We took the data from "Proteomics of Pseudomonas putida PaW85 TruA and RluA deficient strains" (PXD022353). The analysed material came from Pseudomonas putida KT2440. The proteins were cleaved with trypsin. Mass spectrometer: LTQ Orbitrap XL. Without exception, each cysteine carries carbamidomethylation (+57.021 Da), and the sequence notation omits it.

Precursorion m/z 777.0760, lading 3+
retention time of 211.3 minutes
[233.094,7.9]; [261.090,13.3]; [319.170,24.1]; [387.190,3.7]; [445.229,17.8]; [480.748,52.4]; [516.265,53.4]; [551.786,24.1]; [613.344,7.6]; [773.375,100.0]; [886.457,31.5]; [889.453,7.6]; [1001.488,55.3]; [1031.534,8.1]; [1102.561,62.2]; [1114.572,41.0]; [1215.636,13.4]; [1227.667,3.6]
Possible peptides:
1) RTGAQVFEAAAIIDLPELDGSR [strong, 90%]
Mods: none | Mass error: -0.5 ppm | Matched intensity: 96% | Bonds covered: 10 of 21 | From protein: Adenine phosphoribosyltransferase (apt, Q88F33) | Position in protein: 141-162 | Neutral mass: 2328.206 Da | Residues the ladder does not order: R1-V6, F7-E8, P16-D19, G20-R22
Fragment assignments:
| m/z | ion |
|---|---|
| 319.170 | y3 +GSR |
| 773.375 | y7 |
| 387.190 | y7^2+ |
| 886.457 | y8 +L |
| 1001.488 | y9 +D |
| 1114.572 | y10 +I |
| 1227.667 | y11 +I |
| 613.344 | b6 |
| 889.453 | b8 +FE |
| 445.229 | b8^2+ |
| 480.748 | b9^2+ +A |
| 1031.534 | b10 +A |
| 516.265 | b10^2+ |
| 1102.561 | b11 +A |
| 551.786 | b11^2+ |
| 1215.636 | b12 +I |